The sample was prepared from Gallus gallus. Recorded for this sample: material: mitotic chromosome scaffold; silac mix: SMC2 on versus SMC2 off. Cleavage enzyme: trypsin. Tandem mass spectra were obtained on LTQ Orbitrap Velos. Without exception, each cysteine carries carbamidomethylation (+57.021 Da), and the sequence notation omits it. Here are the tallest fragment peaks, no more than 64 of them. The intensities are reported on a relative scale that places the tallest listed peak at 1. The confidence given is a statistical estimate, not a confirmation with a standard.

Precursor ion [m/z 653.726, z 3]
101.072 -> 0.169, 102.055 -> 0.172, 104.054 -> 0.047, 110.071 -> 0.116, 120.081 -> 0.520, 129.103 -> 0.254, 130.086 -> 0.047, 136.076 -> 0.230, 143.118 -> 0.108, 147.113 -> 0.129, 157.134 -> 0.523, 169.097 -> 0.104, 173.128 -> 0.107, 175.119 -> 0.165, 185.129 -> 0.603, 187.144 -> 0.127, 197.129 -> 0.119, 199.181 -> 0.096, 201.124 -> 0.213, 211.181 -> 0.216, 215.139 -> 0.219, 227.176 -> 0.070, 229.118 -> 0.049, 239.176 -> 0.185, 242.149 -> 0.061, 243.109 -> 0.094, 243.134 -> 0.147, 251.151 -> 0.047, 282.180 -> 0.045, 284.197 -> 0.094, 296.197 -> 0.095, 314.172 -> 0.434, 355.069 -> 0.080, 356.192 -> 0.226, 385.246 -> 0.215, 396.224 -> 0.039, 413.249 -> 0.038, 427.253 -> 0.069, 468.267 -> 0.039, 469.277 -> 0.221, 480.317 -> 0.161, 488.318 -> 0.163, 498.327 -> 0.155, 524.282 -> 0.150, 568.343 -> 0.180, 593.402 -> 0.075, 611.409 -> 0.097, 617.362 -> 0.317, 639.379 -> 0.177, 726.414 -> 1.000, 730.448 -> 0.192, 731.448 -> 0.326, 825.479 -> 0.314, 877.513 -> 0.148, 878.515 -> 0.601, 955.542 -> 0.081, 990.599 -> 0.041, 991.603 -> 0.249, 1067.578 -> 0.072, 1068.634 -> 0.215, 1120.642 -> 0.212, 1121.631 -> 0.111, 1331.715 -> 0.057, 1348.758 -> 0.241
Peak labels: {"imm(Q)": 101.07, "internal PA": 169.10, "internal TV-CO": 173.13, "y1+": 185.13, "a2+": 187.14, "b2-H2O+": 197.13, "internal LL-CO": 199.18, "internal TV": 201.12, "b2+": 215.14, "internal LL": 227.18, "y2+": 242.15, "internal NQ": 243.11, "internal LPA": 282.18, "internal VAL": 284.20, "b3-H2O+": 296.20, "y4+": 356.19, "b4+": 385.25, "internal PALN": 396.22, "y9++": 413.25, "y10-H2O++": 468.27, "y5+": 469.28, "b5-H2O+": 480.32, "b5+": 498.33, "internal PALNQ": 524.28, "y6+": 568.34, "b6-H2O+": 593.40, "b6+": 611.41, "y13-H2O++": 617.36, "y7+": 639.38, "y8+": 726.41, "y9+": 825.48, "y11+": 1067.58, "y14-NH3+": 1331.72, "y14+": 1348.76}
Putative peptide: LTVALLPALNQVSAVLGGGR[+10.0083], probability 99%
Mods: a heavy SILAC label on R20; Monoisotopic mass: 1958.1552 Da; Share of listed intensity explained: 50%; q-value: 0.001; Protein: Exosome component 6 (EXOSC6, A0A8V1A5A0); Taxon: Gallus gallus; Measured neutral mass: 1958.156 Da; Residues whose order the peaks leave open: L1-T2, V3-A4, P7-L9, N10-Q11